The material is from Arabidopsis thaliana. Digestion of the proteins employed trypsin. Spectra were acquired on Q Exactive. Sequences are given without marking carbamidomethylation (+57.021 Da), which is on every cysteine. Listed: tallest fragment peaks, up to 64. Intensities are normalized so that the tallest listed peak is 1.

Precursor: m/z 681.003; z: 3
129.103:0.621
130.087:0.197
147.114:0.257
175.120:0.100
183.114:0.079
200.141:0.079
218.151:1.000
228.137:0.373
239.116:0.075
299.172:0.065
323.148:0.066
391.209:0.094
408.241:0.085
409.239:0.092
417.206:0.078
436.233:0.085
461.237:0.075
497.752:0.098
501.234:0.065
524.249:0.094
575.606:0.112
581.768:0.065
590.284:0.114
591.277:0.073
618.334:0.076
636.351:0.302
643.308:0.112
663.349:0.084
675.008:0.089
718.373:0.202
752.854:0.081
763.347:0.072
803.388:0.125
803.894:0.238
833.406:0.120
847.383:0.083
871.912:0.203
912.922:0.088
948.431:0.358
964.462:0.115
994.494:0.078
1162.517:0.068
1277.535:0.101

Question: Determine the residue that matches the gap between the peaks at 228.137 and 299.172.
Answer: Taking the difference yields 71.035, in agreement with alanine (A), residue mass 71.037.

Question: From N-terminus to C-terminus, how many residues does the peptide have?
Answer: It has 18 residues.

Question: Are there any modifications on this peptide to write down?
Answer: None.

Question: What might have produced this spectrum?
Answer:
- INAHTVKDDVDDKEQDAK | 0.99

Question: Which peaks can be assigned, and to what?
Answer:
129.10 → y1-H2O
130.09 → y1-NH3
147.11 → y1
200.14 → a2
218.15 → y2
228.14 → b2
239.12 → HT internal
299.17 → b3
323.15 → NAH internal
417.21 → y7(2+)
436.23 → b4
461.24 → y4
497.75 → b9(2+)
501.23 → DKEQ internal
524.25 → y9(2+)
581.77 → y10(2+)
590.28 → y5
618.33 → b6-H2O
636.35 → b6
643.31 → y17(3+)
675.01 → precursor-H2O(3+)
718.37 → y6
752.85 → y13(2+)
803.39 → y14(2+)
803.89 → y14(2+) 13C
833.41 → y7
871.91 → y15(2+)
948.43 → y8
964.46 → y17(2+)
994.49 → b9
1162.52 → y10
1277.54 → y11